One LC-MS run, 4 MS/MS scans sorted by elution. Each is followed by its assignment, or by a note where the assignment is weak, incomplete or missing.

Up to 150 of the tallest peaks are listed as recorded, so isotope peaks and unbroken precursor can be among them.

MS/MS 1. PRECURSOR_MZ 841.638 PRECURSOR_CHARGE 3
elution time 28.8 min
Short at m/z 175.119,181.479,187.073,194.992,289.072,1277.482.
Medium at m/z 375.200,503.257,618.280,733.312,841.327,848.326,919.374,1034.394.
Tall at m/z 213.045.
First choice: AGGGDQDDDDN(+0.98)GGAGDADADDDGAAER
Confidence in the match: 45%
Runners-up: AGGGDQDDDDNGGAGDADADDDGAAER isolated at M+1 [40%]
A deamidated peptide is hard to tell from a heavier isotope of the unmodified one.
Interpreted peaks (first sequence):
* 175.119 = y1
* 375.200 = y3
* 503.257 = y5
* 618.280 = y6
* 733.312 = y7
* 848.326 = y8
* 919.374 = y9
* 1034.394 = y10
* 1277.482 = y13

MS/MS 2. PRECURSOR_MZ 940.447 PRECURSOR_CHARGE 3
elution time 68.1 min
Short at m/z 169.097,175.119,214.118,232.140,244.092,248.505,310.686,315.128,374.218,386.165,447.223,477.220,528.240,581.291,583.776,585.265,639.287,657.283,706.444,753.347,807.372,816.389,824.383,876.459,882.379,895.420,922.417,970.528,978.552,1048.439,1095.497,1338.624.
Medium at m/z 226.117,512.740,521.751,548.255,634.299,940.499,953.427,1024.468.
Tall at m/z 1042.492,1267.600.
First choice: AAAAGDAEPAAGAAAAGDAAPQPEGQEQAAGR isolated at M+1
Confidence in the match: 90%
Modifications: none
Monoisotopic mass: 2817.2914 Da
Share of listed intensity explained: 73%
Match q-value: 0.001
Interpreted peaks:
* 169.097 = PA internal
* 175.119 = y1
* 214.118 = b3
* 226.117 = PQ internal
* 232.140 = y2
* 244.092 = AGD internal
* 315.128 = EGQ internal
* 374.218 = y4
* 386.165 = QEQ internal
* 512.740 = y10-18^2+
* 521.751 = y10^2+
* 528.240 = b7
* 634.299 = y12^2+
* 657.283 = b8
* 807.372 = b10-18
* 816.389 = y8
* 953.427 = b12
* 1024.468 = b13
* 1042.492 = y10
* 1095.497 = b14
* 1267.600 = y12
* 1338.624 = y13

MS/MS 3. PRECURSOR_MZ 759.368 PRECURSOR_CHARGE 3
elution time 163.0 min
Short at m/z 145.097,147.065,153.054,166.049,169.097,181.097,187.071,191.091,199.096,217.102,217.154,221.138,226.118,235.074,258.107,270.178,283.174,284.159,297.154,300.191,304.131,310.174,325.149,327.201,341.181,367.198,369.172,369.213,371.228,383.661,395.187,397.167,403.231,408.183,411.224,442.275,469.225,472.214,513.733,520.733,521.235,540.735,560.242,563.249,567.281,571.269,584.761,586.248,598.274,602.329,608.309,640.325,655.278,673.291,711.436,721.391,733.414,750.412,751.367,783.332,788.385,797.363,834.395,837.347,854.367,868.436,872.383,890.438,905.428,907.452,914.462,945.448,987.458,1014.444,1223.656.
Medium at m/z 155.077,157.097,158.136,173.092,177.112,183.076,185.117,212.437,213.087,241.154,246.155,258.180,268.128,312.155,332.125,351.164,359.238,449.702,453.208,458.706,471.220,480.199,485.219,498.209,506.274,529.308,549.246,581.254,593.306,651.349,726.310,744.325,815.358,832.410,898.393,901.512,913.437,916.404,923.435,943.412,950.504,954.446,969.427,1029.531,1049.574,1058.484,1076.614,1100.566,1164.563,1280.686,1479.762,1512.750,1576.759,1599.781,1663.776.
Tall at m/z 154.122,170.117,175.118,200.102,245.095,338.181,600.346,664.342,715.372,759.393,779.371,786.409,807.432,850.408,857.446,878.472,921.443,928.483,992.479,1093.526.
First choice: RVAQPMSPSSAATAAADASM(+15.99)LAR
Confidence in the match: 99%
Modifications: oxidation on M20
Monoisotopic mass: 2275.1049 Da
Share of listed intensity explained: 33%
Termini: one end was not made by the enzyme
Interpreted peaks:
* 175.118 = y1
* 246.155 = y2
* 258.107 = AAD internal
* 297.154 = y5^2+
* 359.238 = y3
* 442.275 = y4-64
* 506.274 = y4
* 529.308 = y5-64
* 593.306 = y5
* 600.346 = y6-64
* 664.342 = y6
* 715.372 = y7-64
* 779.371 = y7
* 786.409 = y8-64
* 850.408 = y8
* 857.446 = y9-64
* 921.443 = y9
* 928.483 = y10-64
* 992.479 = y10
* 1029.531 = y11-64
* 1093.526 = y11
* 1100.566 = y12-64
* 1164.563 = y12

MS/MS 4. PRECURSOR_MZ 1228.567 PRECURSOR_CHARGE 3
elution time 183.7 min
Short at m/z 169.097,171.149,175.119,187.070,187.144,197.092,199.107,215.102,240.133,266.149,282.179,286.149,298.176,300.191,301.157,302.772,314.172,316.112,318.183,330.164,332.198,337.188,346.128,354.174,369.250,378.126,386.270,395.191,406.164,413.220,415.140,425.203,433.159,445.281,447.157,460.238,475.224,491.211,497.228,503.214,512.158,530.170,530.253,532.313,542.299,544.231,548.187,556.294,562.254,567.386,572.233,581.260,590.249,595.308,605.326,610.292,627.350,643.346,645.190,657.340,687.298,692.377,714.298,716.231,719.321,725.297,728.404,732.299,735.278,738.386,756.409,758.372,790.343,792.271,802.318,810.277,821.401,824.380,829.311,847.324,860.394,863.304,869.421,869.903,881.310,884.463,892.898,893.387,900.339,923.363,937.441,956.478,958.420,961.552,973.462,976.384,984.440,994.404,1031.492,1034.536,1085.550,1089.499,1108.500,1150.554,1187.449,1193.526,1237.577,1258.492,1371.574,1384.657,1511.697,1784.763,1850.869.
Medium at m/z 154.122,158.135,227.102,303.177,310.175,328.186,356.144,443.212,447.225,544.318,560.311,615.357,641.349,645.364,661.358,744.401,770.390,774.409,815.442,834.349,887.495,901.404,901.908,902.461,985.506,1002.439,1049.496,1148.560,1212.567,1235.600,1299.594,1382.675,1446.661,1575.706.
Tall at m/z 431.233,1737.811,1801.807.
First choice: MATIDKEIFDDSTEDALPEEFSYMSAEAIQQR isolated at M+3
Confidence in the match: 80%
Interpreted peaks:
* 175.119 = y1
* 286.149 = y2-17
* 303.177 = y2
* 395.191 = b7^2+
* 431.233 = y3
* 544.318 = y4
* 615.357 = y5
* 744.401 = y6
* 790.343 = b14-17^2+
* 815.442 = y7
* 884.463 = b8-18
* 902.461 = b8
* 1446.661 = y25^2+

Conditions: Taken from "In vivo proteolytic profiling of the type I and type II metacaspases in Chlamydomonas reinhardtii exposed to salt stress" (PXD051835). The analysed material came from Chlamydomonas reinhardtii. Cell lysis, protein N-termini and lysines butyrylated with light (wild type) or heavy 13C4 (mutant) NHS-butyrate, 1:1 mixing, ArgC-like trypsin digestion, SCX N-terminal peptide enrichment, methionine oxidation; nanoLC C18, Q Exactive HF DDA top-8. The protease here was trypsin. The measurements were made on Q Exactive HF.